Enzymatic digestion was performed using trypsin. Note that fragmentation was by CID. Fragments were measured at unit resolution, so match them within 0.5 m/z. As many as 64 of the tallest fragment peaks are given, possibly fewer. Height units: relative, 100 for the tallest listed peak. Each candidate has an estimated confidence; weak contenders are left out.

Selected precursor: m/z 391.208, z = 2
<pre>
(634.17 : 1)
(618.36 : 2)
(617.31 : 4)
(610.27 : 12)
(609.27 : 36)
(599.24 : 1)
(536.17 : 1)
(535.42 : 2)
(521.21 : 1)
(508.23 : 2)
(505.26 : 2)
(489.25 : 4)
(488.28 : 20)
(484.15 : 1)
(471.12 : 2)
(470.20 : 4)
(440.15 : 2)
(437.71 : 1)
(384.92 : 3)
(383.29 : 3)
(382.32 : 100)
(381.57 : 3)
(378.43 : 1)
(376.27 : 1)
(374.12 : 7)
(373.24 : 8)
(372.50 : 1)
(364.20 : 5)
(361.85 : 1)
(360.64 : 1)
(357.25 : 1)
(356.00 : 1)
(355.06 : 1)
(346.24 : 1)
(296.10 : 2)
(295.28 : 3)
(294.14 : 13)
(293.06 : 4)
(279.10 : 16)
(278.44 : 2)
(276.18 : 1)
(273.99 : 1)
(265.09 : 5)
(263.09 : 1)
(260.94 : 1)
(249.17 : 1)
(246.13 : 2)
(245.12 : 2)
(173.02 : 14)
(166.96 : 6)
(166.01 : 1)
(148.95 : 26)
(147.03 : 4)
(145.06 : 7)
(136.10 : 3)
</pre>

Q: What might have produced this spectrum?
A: TATVDFK
ID confidence: 0.95

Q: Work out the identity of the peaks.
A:
147.03,y1
294.14,y2
609.27,y5
173.02,b2
373.24,b4
488.28,b5
470.20,b5-18
617.31,b6-18
145.06,a2
382.32,precursor-18(2+)
489.25,b5 M+1
610.27,y5 M+1